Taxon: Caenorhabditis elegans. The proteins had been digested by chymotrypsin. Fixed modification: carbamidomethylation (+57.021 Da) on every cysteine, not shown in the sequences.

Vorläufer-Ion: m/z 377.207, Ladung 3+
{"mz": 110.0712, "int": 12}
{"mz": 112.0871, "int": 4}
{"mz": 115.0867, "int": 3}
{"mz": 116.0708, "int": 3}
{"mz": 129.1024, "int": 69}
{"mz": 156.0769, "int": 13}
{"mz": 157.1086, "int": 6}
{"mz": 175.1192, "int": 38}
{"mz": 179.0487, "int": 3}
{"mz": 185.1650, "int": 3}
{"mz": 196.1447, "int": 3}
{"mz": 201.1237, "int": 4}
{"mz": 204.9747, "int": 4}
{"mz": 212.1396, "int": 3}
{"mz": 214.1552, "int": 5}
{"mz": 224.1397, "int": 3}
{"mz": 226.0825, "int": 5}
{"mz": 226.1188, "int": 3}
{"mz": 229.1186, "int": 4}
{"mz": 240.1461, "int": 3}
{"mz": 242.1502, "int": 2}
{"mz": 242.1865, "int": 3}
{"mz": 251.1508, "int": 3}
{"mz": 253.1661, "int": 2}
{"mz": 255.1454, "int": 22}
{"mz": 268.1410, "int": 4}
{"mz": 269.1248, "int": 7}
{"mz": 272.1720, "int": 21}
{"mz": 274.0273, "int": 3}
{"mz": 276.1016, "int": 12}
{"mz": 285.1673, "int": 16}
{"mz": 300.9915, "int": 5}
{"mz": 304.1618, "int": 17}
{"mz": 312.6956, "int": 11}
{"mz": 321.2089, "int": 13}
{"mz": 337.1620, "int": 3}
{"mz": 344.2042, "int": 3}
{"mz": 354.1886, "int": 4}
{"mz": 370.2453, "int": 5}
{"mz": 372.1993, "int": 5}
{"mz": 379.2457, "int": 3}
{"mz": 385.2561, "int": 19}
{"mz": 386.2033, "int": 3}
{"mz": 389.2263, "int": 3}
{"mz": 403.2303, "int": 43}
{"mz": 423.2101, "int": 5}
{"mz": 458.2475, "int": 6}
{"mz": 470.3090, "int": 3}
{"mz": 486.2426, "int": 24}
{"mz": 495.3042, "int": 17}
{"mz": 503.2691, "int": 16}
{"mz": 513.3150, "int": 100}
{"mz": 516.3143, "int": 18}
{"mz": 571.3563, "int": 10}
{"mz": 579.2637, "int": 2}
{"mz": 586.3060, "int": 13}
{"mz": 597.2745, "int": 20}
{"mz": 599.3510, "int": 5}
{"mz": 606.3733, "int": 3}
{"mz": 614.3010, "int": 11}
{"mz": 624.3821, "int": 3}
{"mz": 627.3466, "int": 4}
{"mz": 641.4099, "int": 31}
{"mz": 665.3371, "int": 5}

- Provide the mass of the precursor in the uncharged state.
  Result 1128.599 Da; calc: (m/z − 1.00728) × 3.

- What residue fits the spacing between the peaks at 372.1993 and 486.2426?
  The separation is 114.0433, consistent with asparagine (N) at residue mass 114.0429.

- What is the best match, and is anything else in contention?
    RQSNQLVER | near certain

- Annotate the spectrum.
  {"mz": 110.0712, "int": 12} [unknown]
{"mz": 112.0871, "int": 4} [immonium R-NH3]
{"mz": 115.0867, "int": 3} [unknown]
{"mz": 116.0708, "int": 3} [unknown]
{"mz": 129.1024, "int": 69} [unknown]
{"mz": 156.0769, "int": 13} [unknown]
{"mz": 157.1086, "int": 6} [y1-H2O]
{"mz": 175.1192, "int": 38} [y1]
{"mz": 179.0487, "int": 3} [unknown]
{"mz": 185.1650, "int": 3} [unknown]
{"mz": 196.1447, "int": 3} [unknown]
{"mz": 201.1237, "int": 4} [unknown]
{"mz": 204.9747, "int": 4} [unknown]
{"mz": 212.1396, "int": 3} [unknown]
{"mz": 214.1552, "int": 5} [unknown]
{"mz": 224.1397, "int": 3} [unknown]
{"mz": 226.0825, "int": 5} [unknown]
{"mz": 226.1188, "int": 3} [unknown]
{"mz": 229.1186, "int": 4} [unknown]
{"mz": 240.1461, "int": 3} [unknown]
{"mz": 242.1502, "int": 2} [unknown]
{"mz": 242.1865, "int": 3} [unknown]
{"mz": 251.1508, "int": 3} [unknown]
{"mz": 253.1661, "int": 2} [unknown]
{"mz": 255.1454, "int": 22} [unknown]
{"mz": 268.1410, "int": 4} [b2-NH3]
{"mz": 269.1248, "int": 7} [unknown]
{"mz": 272.1720, "int": 21} [unknown]
{"mz": 274.0273, "int": 3} [unknown]
{"mz": 276.1016, "int": 12} [unknown]
{"mz": 285.1673, "int": 16} [b2]
{"mz": 300.9915, "int": 5} [unknown]
{"mz": 304.1618, "int": 17} [y2]
{"mz": 312.6956, "int": 11} [unknown]
{"mz": 321.2089, "int": 13} [unknown]
{"mz": 337.1620, "int": 3} [unknown]
{"mz": 344.2042, "int": 3} [a3]
{"mz": 354.1886, "int": 4} [b3-H2O]
{"mz": 370.2453, "int": 5} [unknown]
{"mz": 372.1993, "int": 5} [b3]
{"mz": 379.2457, "int": 3} [unknown]
{"mz": 385.2561, "int": 19} [unknown]
{"mz": 386.2033, "int": 3} [y3-NH3]
{"mz": 389.2263, "int": 3} [unknown]
{"mz": 403.2303, "int": 43} [y3]
{"mz": 423.2101, "int": 5} [unknown]
{"mz": 458.2475, "int": 6} [a4]
{"mz": 470.3090, "int": 3} [unknown]
{"mz": 486.2426, "int": 24} [b4]
{"mz": 495.3042, "int": 17} [unknown]
{"mz": 503.2691, "int": 16} [unknown]
{"mz": 513.3150, "int": 100} [unknown]
{"mz": 516.3143, "int": 18} [y4]
{"mz": 571.3563, "int": 10} [unknown]
{"mz": 579.2637, "int": 2} [unknown]
{"mz": 586.3060, "int": 13} [a5]
{"mz": 597.2745, "int": 20} [b5-NH3]
{"mz": 599.3510, "int": 5} [unknown]
{"mz": 606.3733, "int": 3} [unknown]
{"mz": 614.3010, "int": 11} [b5]
{"mz": 624.3821, "int": 3} [unknown]
{"mz": 627.3466, "int": 4} [y5-NH3]
{"mz": 641.4099, "int": 31} [unknown]
{"mz": 665.3371, "int": 5} [unknown]

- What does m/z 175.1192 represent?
  You are looking at y1 at m/z 175.1192, which corresponds to the last residue (R), charge 1+.

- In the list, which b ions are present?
  b2, b3, b4 and b5.

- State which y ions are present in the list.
  y1, y2, y3 and y4.